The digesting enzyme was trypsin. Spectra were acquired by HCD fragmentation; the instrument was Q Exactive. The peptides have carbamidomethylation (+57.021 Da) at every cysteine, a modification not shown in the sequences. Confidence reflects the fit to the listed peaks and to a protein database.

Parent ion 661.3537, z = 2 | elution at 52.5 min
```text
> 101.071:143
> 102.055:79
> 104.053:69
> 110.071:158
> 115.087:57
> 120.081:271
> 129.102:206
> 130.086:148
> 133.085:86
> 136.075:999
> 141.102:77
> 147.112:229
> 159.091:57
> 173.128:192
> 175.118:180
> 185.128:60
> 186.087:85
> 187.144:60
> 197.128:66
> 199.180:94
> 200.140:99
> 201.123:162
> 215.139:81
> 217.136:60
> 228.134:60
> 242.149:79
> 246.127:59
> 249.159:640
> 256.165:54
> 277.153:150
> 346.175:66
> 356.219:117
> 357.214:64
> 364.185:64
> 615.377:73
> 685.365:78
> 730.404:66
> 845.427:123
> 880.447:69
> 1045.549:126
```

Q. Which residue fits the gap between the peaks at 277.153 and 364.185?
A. The spacing of 87.032 matches serine (S), whose residue mass is 87.032.

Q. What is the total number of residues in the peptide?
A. 11 residues long.

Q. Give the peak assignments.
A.
147.11  y1
615.38  y5
730.40  y6
845.43  y7
1045.55  y9
277.15  b2
364.19  b3
129.10  y1-H2O
130.09  y1-NH3
357.21  y3-NH3
346.18  b3-H2O
249.16  a2
173.13  int(IS-CO)
200.14  int(QV-CO)
201.12  int(IS)
228.13  int(QV)
242.15  int(LQ)
101.07  imm. Q
136.08  imm. Y

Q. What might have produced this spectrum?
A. {"YISLN(+0.98)DLQQVK": "almost certain, 99%"}

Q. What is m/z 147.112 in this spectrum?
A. m/z: 147.112 | Ion: y1 | Description: the last residue (K), charge 1+

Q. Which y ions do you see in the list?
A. y1, y5, y6, y7 and y9.